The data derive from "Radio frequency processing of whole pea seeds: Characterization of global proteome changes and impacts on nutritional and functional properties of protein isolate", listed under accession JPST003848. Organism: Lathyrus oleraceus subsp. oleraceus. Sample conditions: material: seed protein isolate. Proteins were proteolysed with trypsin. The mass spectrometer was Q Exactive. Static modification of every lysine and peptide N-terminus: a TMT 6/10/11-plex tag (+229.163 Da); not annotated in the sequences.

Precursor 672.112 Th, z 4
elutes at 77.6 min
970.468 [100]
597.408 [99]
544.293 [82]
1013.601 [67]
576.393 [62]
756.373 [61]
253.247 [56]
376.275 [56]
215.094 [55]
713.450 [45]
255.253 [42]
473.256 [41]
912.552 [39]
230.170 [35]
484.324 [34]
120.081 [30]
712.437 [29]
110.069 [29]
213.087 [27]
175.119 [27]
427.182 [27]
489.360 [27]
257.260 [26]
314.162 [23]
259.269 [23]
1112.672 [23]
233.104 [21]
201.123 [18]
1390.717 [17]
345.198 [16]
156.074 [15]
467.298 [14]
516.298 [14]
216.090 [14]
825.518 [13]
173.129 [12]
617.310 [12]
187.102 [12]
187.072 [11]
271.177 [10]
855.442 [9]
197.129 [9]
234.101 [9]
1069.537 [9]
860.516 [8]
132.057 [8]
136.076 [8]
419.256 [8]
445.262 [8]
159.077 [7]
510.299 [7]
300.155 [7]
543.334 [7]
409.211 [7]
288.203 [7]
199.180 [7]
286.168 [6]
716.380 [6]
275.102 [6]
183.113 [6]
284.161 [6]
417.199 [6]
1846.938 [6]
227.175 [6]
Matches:
  DQAPDVDVLLADADGTFHSIK, probability 0.99
Chemical formula: C113[13C]8H191N27[15N]2O39; Monoisotopic mass: 2684.4063 Da; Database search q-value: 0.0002; Measured neutral mass: 2684.419 Da; Residues whose order the peaks leave open: P4-D5, A11-T16
Peak assignments: 120.081 (Imm-F), 230.170 (whole tag), 300.155 (int(LAD)), 345.198 (b1), 376.275 (y1), 427.182 (int(PDVD)), 445.262 (a2), 473.256 (b2), 489.360 (y2), 516.298 (a3), 544.293 (b3), 576.393 (y3), 713.450 (y4), 756.373 (b5), 855.442 (b6), 860.516 (y5), 970.468 (b7), 1069.537 (b8), 1390.717 (y11)